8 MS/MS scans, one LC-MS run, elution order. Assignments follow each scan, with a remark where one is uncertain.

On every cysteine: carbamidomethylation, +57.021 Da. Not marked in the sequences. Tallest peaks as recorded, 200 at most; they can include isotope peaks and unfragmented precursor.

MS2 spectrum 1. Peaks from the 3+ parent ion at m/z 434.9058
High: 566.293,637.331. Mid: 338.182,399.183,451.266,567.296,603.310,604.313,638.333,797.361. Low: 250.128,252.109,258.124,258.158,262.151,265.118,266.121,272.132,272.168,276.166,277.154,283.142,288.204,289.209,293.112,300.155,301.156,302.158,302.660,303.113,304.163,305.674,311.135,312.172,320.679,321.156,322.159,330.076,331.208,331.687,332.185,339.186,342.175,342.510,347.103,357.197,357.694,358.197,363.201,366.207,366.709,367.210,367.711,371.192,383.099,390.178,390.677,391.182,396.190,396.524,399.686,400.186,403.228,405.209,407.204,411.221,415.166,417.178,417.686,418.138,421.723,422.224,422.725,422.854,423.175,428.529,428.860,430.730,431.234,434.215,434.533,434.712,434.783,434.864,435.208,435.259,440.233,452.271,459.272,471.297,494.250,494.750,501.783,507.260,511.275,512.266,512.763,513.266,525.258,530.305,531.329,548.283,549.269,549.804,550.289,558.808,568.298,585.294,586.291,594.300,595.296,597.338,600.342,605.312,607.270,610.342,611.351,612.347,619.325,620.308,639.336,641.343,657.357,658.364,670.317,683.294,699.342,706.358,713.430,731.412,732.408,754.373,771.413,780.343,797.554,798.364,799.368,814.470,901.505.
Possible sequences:
  SVNTSTLEAKPR: low
Annotated peaks:
y2: 272.168
b3-H2O: 283.142
y8++: 451.266
y4: 471.297
y9++: 501.783
b10-H2O++: 507.260
y10-H2O++: 549.804
y10-NH3++: 550.289
y10++: 558.808
y5: 600.342
y6: 713.430
y7: 814.470
y8: 901.505
Another precursor seems to contribute: ACADIYR, charge 2, m/z 434.70; its peaks: b3 303.113, y2 338.182, b4 418.138, y4 566.293, y5 637.331, y6 797.361

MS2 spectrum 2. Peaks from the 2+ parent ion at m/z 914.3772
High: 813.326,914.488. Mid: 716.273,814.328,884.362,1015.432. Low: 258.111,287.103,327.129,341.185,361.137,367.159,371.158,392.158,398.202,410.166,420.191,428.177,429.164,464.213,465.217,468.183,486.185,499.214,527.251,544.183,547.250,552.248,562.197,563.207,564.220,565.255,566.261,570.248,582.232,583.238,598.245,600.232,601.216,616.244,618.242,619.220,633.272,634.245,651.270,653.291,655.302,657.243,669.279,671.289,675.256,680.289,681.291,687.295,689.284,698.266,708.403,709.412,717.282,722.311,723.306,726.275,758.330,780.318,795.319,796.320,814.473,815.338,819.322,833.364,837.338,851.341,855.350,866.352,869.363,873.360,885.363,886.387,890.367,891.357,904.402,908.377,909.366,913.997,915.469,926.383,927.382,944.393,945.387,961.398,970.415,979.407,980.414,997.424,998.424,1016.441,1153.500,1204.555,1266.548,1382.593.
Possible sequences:
  EQSTGDGPTAAPPGPDTDD: high
Annotated peaks:
b2: 258.111
b3-H2O: 327.129
int STGD: 361.137
int PGPD: 367.159
int DGPT: 371.158
b4-H2O: 428.177
b4-NH3: 429.164
int PPGPD: 464.213
int PPGPD isotope: 465.217
b5-NH3: 486.185
y5-H2O: 544.183
y5: 562.197
int PGPDTD: 583.238
b6: 618.242
y6: 619.220
b7-H2O: 657.243
b7: 675.256
y7-H2O: 698.266
y7: 716.273
y7 isotope: 717.282
y8-H2O: 795.319
y8-H2O isotope: 796.320
y8: 813.326
y8 isotope: 814.328
y8 2nd isotope: 815.338
b9-H2O: 855.350
y9-H2O: 866.352
b9: 873.360
y9: 884.362
y9 isotope: 885.363
b10-H2O: 926.383
b10-H2O isotope: 927.382
b10: 944.393
b11-H2O: 997.424
b11-H2O isotope: 998.424
b11: 1015.432
b11 isotope: 1016.441
y12: 1153.500
b14: 1266.548

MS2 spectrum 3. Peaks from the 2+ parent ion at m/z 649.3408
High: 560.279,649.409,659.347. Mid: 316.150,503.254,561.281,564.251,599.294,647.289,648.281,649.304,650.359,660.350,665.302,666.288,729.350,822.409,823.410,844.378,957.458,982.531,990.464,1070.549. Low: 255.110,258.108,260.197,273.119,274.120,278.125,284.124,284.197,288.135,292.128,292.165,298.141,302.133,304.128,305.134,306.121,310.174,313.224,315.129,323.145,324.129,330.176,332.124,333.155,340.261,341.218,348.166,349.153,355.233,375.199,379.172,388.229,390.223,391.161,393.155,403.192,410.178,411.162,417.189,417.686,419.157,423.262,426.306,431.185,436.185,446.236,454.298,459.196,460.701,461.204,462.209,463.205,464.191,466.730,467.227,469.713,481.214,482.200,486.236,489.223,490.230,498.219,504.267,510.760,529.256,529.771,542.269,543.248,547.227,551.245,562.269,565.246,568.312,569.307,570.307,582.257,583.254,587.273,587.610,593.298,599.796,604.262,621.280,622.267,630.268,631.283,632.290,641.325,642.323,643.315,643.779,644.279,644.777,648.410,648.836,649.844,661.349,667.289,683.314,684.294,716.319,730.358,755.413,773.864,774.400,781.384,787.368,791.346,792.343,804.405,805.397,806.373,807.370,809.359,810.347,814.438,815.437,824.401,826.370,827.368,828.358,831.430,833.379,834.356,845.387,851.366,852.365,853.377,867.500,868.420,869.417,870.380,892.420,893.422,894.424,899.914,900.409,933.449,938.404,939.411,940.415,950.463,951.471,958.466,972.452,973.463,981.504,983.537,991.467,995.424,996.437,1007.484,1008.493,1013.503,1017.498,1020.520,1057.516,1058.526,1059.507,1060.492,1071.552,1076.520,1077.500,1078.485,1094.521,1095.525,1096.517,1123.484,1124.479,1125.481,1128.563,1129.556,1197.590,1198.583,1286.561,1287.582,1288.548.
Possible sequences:
  GAVLLQREDPEA: high
Annotated peaks:
y3-H2O: 298.141
a4: 313.224
y3: 316.150
b4: 341.218
a5: 426.306
b5: 454.298
y6: 716.319
y7-H2O: 826.370
y7-H2O isotope: 827.368
y7: 844.378
y7 isotope: 845.387
b8: 867.500
y8: 957.458
y8 isotope: 958.466
b9: 982.531
b9 isotope: 983.537
y9: 1070.549
y9 isotope: 1071.552

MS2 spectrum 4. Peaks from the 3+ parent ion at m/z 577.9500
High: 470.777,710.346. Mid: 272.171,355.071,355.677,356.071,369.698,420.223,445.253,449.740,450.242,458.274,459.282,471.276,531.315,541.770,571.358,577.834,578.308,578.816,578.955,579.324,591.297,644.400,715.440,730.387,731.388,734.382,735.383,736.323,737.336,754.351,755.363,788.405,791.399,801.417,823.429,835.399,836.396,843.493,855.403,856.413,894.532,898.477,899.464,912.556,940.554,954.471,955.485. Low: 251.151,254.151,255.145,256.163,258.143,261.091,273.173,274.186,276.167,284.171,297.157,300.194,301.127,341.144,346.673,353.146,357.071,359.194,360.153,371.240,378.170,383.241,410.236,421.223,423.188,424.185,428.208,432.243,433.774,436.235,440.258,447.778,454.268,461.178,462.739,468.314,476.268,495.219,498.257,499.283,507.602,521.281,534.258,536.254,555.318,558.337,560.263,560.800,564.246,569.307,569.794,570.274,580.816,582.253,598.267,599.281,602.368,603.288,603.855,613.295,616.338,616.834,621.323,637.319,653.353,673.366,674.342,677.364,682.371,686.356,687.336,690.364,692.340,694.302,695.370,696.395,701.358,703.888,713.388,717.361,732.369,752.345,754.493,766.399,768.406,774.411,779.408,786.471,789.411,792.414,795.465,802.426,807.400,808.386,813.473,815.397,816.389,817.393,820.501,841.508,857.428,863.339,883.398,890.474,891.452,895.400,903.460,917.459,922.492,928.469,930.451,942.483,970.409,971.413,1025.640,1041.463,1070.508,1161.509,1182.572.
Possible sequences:
  KEPVTMEEGCLSVPR: high
Annotated peaks:
y2-NH3: 255.145
b2: 258.143
y2: 272.171
y2 isotope: 273.173
y3: 371.240
y4-H2O: 440.258
b4: 454.268
y4: 458.274
y4 isotope: 459.282
b5: 555.318
y5: 571.358
b6: 686.356
y6-H2O: 713.388
y7: 788.405
y7 isotope: 789.411
b7: 815.397
y8: 917.459
b10: 1161.509
Another precursor seems to contribute: TVVTGVEM[Oxidation]FR, charge 2, m/z 577.80; its peaks: b3 300.194, y4 598.267, y7 855.403, y8 954.471

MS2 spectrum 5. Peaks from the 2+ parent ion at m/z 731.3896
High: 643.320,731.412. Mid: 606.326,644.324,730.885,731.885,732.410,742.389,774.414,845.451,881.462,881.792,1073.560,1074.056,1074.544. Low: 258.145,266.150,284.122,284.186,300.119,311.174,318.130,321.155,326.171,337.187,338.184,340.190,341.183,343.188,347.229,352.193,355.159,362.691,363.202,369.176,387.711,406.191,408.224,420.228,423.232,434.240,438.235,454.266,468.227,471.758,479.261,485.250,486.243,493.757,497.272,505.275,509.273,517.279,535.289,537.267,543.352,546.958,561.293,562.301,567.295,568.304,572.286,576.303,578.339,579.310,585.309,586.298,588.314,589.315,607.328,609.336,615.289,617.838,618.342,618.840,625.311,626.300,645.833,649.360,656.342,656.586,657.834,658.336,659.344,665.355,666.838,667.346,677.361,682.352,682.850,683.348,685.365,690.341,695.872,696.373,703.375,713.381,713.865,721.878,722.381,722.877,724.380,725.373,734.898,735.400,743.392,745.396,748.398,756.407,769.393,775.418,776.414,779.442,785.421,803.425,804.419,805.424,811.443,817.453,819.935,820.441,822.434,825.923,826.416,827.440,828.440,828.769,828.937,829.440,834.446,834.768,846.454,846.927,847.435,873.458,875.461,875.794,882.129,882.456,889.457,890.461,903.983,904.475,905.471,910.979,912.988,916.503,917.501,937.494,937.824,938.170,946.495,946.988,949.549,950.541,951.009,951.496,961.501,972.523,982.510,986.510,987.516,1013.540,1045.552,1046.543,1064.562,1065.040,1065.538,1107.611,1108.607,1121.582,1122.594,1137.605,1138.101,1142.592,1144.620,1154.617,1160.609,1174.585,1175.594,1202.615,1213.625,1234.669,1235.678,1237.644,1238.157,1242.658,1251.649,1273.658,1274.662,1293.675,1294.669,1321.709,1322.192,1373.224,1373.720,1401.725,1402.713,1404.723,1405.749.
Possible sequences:
  APGEGTGLGLSIAYR: high
Annotated peaks:
y2-NH3: 321.155
y2: 338.184
b4: 355.159
y4-NH3: 505.275
y10-NH3++: 517.279
y5: 609.336
b8: 683.348
y14++: 695.872
y14++ isotope: 696.373
precursor-H2O++: 722.381
precursor-H2O++ isotope: 722.877
y7: 779.442
y9: 949.549
y11: 1107.611
y11 isotope: 1108.607
y13: 1293.675
y13 isotope: 1294.669

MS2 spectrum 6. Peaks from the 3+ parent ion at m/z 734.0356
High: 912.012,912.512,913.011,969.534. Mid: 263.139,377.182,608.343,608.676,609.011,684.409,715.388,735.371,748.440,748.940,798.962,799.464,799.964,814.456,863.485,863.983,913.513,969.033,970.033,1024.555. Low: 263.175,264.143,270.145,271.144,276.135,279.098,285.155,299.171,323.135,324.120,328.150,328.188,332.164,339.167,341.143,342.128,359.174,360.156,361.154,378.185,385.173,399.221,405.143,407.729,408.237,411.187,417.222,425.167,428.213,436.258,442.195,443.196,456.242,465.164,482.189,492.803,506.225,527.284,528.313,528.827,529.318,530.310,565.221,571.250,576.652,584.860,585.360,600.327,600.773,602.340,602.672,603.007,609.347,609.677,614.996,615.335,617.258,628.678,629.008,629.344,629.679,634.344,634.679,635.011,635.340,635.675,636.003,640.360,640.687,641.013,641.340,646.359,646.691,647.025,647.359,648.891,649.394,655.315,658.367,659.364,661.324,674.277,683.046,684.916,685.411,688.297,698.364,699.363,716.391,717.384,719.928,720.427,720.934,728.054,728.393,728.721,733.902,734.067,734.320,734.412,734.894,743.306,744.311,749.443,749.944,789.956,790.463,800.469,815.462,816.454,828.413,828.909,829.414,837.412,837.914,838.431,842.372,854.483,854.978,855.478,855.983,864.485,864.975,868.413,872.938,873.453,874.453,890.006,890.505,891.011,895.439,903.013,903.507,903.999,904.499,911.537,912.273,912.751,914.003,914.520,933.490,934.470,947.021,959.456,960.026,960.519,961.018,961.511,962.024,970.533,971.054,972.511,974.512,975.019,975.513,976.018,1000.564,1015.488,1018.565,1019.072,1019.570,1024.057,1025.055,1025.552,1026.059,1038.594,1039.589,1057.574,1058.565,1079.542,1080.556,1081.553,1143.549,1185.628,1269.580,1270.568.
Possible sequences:
  VEVQAPEDFQGSVVGQLNQR: high
Annotated peaks:
b3: 328.188
y7-NH3++: 399.221
y7++: 407.729
y3: 417.222
b4: 456.242
b5: 527.284
y4: 530.310
y5-NH3: 641.340
y5: 658.367
y5 isotope: 659.364
y6-NH3: 698.364
y6: 715.388
y6 isotope: 716.391
y7: 814.456
y7 isotope: 815.462
y15-H2O++: 828.413
y15-H2O++ isotope: 828.909
y15-H2O++ 2nd isotope: 829.414
y15++: 837.412
y15++ isotope: 837.914
b8: 868.413
y16++: 872.938
y9: 1000.564
b9: 1015.488
y10-H2O: 1039.589
y10: 1057.574
b10: 1143.549
y11: 1185.628
b12-H2O: 1269.580
b12-NH3: 1270.568

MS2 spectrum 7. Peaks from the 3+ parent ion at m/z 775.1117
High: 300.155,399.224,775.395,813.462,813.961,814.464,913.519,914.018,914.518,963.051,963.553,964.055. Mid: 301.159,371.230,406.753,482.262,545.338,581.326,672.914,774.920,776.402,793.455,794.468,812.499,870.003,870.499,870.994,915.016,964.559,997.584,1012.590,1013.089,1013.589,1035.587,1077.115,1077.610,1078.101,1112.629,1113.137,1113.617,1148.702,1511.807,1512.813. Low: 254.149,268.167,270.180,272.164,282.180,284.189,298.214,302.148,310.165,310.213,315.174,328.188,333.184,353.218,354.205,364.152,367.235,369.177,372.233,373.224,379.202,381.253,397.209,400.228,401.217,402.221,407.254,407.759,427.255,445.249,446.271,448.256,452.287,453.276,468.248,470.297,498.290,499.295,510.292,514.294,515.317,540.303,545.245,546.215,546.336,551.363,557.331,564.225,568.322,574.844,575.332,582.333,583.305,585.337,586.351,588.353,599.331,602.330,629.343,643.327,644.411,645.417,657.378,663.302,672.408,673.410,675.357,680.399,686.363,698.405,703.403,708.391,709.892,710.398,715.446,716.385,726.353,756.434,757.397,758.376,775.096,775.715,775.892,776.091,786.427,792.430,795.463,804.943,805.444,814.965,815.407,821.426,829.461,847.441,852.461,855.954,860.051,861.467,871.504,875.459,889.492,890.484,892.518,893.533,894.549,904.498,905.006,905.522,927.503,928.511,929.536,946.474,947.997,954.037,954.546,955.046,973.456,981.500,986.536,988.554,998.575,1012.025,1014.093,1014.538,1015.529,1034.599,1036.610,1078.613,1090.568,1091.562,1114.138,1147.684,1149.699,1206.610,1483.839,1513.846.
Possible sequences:
  VAEVVSLPLRFDGQPAVVSIAR: very high
Annotated peaks:
int PAV: 268.167
int AVV: 270.180
a3: 272.164
b3: 300.155
b3 isotope: 301.159
int EVV: 328.188
int PAVV: 367.235
a4: 371.230
a4 isotope: 372.233
b4: 399.224
b4 isotope: 400.228
y8++: 406.753
y8++ isotope: 407.254
y8++ 2nd isotope: 407.759
y4: 446.271
a5: 470.297
b5: 498.290
b5 isotope: 499.295
y5: 545.338
int PLRFD: 629.343
y6: 644.411
y6 isotope: 645.417
b7-H2O: 680.399
int PLRFDG: 686.363
b7: 698.405
y13++: 708.391
y7: 715.446
b15++: 804.943
b15++ isotope: 805.444
y8: 812.499
y15++: 813.462
y15++ isotope: 813.961
y15++ 2nd isotope: 814.464
y15++ 3rd isotope: 814.965
y16++: 870.003
y16++ isotope: 870.499
y16++ 2nd isotope: 870.994
y16++ 3rd isotope: 871.504
y17++: 913.519
y17++ isotope: 914.018
y17++ 2nd isotope: 914.518
y17++ 3rd isotope: 915.016
y18-H2O++: 954.037
y18-NH3++: 954.546
y18-NH3++ isotope: 955.046
y18++: 963.051
y18++ isotope: 963.553
y18++ 2nd isotope: 964.055
y18++ 3rd isotope: 964.559
y10: 997.584
y19++: 1012.590
y19++ isotope: 1013.089
y19++ 2nd isotope: 1013.589
y19++ 3rd isotope: 1014.093
y20++: 1077.115
y20++ isotope: 1077.610
y21++: 1112.629
y21++ isotope: 1113.137
b14: 1511.807
b14 isotope: 1512.813

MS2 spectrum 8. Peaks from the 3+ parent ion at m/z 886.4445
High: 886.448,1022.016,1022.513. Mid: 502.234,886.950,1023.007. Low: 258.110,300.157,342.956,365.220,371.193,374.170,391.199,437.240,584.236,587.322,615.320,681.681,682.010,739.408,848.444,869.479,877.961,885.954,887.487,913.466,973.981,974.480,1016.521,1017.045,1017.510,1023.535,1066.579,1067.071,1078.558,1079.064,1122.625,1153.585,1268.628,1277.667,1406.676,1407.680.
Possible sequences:
  MLEQLPPLETVFEIDYHQLADR: low
Annotated peaks:
int EQ: 258.110
int LAD: 300.157
int LEQ: 371.193
int PPLE: 437.240
b4: 502.234
a5: 587.322
b5: 615.320
precursor+++: 886.448
y17++: 1022.016
y17++ isotope: 1022.513
y17++ 2nd isotope: 1023.007
y18++: 1078.558
y18++ isotope: 1079.064
y11: 1406.676
y11 isotope: 1407.680

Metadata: The sample derives from Myxococcus xanthus. Sample details: material: cells; treatment: biotin 100 µM and cephalexin 35 µg/ml; time: 4 h; medium: 1% CTT liquid medium; extract: streptavidin enrichment of biotinylated proteins, on-bead tryptic digest. Cleavage enzyme: trypsin. Precursors were fragmented using HCD; instrument: Orbitrap Exploris 480.